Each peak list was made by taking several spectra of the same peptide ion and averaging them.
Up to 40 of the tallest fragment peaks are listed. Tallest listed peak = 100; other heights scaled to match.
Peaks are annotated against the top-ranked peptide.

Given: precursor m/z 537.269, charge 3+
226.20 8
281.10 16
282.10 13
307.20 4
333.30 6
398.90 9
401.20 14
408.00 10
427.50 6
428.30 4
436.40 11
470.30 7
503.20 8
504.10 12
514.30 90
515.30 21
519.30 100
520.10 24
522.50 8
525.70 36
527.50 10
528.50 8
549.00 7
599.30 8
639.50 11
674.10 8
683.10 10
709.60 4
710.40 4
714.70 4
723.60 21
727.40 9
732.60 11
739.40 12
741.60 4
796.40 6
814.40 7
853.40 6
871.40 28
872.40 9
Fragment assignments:
514.30	b4
871.40	y8
723.60	b13-H2O^2
515.30	b4 isotope
401.20	b3
739.40	b6
436.40	y8^2
732.60	b13^2
639.50	b11^2
408.00	y7^2
683.10	b12^2
872.40	y8 isotope
398.90	b7^2 or y7-H2O^2
727.40	y6
599.30	y5
814.40	y7
549.00	y10^2
470.30	y4
796.40	b7
853.40	y8-H2O
333.30	y3
Likeliest peptide: RDEIPQGSQEHSVK (very strong, 99%)
Chemical formula: C66H108N22O25 | Monoisotopic mass: 1608.7856 Da | Protein: Prosaposin receptor GPR37 (Gpr37, Q9QYC6) | Location: 155-168 | Stretches of unproven order: R1-E3, P5-Q6

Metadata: Sample species: Rattus norvegicus. The fragmentation method was CID. Fragments were measured at unit resolution, so match them within 0.5 m/z.